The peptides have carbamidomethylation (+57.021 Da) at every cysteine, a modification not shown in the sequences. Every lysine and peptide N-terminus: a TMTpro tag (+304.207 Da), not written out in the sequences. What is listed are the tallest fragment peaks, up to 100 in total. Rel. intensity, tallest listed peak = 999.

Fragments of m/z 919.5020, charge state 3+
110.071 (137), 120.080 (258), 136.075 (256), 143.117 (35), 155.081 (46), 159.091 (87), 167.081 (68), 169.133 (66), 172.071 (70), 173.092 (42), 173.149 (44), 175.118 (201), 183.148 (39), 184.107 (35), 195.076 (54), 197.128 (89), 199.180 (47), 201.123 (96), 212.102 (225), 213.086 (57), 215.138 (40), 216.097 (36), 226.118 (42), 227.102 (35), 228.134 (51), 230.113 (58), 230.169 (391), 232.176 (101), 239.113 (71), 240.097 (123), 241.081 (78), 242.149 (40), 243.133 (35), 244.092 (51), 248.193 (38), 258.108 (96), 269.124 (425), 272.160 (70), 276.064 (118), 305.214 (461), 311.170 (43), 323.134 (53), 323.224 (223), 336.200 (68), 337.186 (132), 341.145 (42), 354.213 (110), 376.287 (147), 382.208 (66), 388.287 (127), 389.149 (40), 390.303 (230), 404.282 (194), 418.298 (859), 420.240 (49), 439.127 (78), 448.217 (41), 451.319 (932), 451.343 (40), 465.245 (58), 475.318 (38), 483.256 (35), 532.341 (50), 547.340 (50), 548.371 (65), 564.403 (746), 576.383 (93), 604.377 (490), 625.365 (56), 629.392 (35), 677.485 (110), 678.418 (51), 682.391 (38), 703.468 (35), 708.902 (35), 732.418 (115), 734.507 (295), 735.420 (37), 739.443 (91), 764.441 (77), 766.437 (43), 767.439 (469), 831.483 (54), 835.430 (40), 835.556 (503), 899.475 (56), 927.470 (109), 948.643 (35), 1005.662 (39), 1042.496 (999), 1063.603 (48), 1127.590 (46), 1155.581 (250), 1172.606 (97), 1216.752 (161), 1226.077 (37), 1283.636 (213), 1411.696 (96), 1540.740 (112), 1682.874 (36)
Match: LWYCDLQQEPNGITGILK
Reliability: 99%
Close rivals: none found
PTMs: only the fixed ones | Cleavages seen: 16 of 17 | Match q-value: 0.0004 | Protein: Prolyl endopeptidase (Prep, Q9QUR6) | Position in protein: 261-278 | Protein's organism: Mus musculus | Order not shown by the fragments: P10-N11
Interpreted peaks: {"136.075": "immonium Y", "159.091": "immonium W", "172.071": "int(NG)", "184.107": "int(PN-CO)", "197.128": "int(IT-H2O)", "212.102": "int(PN)", "215.138": "int(IT)", "227.102": "int(EP)", "230.113": "int(QE-CO)", "240.097": "int(QE-H2O)", "242.149": "int(LQ)", "258.108": "int(QE)", "269.124": "int(PNG)", "272.160": "int(GIT)", "276.064": "int(CD)", "305.214": "cleaved tag", "323.134": "int(EPN-H2O)", "341.145": "int(EPN)", "382.208": "int(PNGI)", "389.149": "int(CDL)", "390.303": "a1", "418.298": "b1", "439.127": "int(YCD)", "451.319": "y1", "483.256": "int(PNGIT)", "564.403": "y2", "576.383": "a2", "604.377": "b2", "677.485": "y3", "734.507": "y4", "739.443": "a3", "767.439": "b3", "835.556": "y5", "899.475": "a4", "927.470": "b4", "948.643": "y6", "1005.662": "y7", "1042.496": "b5", "1127.590": "a6", "1155.581": "b6", "1216.752": "y9", "1283.636": "b7", "1411.696": "b8", "1540.740": "b9"}

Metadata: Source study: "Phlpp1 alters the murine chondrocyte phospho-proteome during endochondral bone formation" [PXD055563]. Origin (species): Mus musculus. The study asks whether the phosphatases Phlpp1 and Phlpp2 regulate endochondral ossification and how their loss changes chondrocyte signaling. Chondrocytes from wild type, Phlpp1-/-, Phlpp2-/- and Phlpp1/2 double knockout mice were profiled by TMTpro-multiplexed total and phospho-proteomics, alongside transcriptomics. The sample: material: chondrocytes; extract: total protein (unenriched); fraction: 03. Digestion of the proteins employed trypsin. Spectra were acquired on Orbitrap Fusion Lumos.